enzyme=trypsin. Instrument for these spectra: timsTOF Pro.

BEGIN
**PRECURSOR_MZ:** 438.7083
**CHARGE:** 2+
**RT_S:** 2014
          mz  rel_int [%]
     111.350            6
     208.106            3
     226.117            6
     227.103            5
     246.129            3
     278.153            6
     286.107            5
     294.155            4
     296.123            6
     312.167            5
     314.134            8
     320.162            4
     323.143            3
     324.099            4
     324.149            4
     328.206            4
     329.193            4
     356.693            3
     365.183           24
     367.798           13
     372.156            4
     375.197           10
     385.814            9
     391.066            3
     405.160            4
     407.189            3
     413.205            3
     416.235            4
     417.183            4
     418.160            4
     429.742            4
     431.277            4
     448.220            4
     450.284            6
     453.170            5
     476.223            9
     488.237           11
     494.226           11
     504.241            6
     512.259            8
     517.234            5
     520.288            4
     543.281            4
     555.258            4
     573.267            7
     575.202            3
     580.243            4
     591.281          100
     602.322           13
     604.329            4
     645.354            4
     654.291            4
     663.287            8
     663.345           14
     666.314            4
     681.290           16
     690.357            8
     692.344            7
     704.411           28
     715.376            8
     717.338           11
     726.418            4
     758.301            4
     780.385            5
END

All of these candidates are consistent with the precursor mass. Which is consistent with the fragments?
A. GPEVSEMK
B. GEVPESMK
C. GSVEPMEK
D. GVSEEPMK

Answer: B
Matches among the b and y ions: 3 for A, 5 for B, 2 for C and 2 for D.

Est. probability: 99%
Identified fragments:
- 278.153: y2
- 296.123: int. PES-H2O
- 314.134: int. PES
- 365.183: y3
- 413.205: int. VPES
- 476.223: y4-H2O
- 494.226: y4
- 573.267: y5-H2O
- 591.281: y5
- 690.357: y6